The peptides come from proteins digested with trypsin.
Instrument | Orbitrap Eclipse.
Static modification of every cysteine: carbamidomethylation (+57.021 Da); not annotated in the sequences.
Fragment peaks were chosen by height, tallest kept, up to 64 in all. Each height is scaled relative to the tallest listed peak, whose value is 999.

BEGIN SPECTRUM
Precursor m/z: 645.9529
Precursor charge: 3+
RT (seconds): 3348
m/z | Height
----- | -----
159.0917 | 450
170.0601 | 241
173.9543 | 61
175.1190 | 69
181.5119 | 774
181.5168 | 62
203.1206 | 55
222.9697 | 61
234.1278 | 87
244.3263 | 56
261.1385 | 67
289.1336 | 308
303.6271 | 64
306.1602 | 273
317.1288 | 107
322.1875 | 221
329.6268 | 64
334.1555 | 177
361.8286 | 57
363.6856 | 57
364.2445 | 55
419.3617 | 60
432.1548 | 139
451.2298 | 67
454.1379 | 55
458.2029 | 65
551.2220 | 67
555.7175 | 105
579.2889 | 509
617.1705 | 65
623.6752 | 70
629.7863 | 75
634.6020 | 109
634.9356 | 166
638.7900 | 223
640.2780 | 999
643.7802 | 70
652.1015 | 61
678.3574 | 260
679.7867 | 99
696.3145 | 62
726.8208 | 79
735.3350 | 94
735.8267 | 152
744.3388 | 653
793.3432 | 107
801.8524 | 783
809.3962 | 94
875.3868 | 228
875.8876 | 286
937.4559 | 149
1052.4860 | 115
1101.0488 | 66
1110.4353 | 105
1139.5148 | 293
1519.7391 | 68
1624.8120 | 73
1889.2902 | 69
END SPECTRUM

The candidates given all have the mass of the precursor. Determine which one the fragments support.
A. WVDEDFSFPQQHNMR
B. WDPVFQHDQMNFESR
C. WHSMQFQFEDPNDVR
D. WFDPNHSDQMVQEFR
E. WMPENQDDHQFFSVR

WFDPNHSDQMVQEFR, choice D.

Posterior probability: 99%
Peak labels:
  159.09 imm W
  175.12 y1+
  306.16 a2+
  322.19 y2+
  334.16 b2+
  451.23 y3+
  551.22 PNHSD internal
  555.72 b9-NH3++
  579.29 y4+
  629.79 y10-H2O++
  638.79 y10++
  640.28 parent-NH3+++
  678.36 y5+
  735.34 y12-H2O++
  735.83 y12-NH3++
  744.34 y12++
  793.34 y13-NH3++
  801.85 y13++
  809.40 y6+
  875.39 y14++
  875.89 y14++ M+1
  937.46 y7+
  1052.49 y8+
  1110.44 b9-NH3+
  1139.51 y9+